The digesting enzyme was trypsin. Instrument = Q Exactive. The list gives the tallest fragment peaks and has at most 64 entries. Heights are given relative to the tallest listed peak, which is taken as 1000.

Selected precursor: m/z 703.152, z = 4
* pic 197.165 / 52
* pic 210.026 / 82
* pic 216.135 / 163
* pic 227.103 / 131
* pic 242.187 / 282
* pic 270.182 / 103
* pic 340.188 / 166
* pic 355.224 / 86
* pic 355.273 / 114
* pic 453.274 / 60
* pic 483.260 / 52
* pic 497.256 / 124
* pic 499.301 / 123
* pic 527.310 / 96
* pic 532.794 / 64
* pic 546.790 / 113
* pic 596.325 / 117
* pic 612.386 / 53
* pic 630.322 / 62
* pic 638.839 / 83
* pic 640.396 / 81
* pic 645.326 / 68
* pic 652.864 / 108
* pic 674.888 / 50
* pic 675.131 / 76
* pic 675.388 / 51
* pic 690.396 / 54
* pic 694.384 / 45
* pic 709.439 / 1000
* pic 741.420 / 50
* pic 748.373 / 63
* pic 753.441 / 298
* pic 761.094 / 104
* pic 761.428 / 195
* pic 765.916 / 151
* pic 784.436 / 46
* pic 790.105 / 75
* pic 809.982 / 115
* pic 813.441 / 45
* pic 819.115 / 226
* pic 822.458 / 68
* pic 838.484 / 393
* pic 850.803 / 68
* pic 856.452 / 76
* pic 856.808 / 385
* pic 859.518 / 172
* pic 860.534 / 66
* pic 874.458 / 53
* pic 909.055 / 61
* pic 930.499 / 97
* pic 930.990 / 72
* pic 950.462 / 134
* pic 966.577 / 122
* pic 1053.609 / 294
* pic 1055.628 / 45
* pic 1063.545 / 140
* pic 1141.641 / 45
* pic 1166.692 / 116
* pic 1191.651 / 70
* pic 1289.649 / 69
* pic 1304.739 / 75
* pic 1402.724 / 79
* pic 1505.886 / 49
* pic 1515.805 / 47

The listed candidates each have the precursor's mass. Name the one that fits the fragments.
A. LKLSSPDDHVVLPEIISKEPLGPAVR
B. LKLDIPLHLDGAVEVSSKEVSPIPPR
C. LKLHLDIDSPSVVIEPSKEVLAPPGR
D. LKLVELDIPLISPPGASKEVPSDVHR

Answer A: LKLSSPDDHVVLPEIISKEPLGPAVR.

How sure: firm
Annotated peaks:
- 499.30: y5+
- 612.39: y6+
- 709.44: y7+
- 355.22: y7++
- 838.48: y8+
- 966.58: y9+
- 1053.61: y10+
- 527.31: y10++
- 1166.69: y11+
- 640.40: y12++
- 1505.89: y14+
- 753.44: y14++
- 809.98: y15++
- 859.52: y16++
- 909.06: y17++
- 690.40: y19+++
- 761.09: y21+++
- 819.12: y23+++
- 856.81: y24+++
- 674.89: y25++++
- 242.19: b2+
- 355.27: b3+
- 741.42: b7+
- 856.45: b8+
- 497.26: b9++
- 546.79: b10++
- 1191.65: b11+
- 596.33: b11++
- 1304.74: b12+
- 652.86: b12++
- 765.92: b14++
- 822.46: b15++
- 790.11: b22+++
- 216.14: int(SK)
- 227.10: int(PE)
- 340.19: int(LPE)
- 453.27: int(LPEI)
- 761.43: y21+++ iso1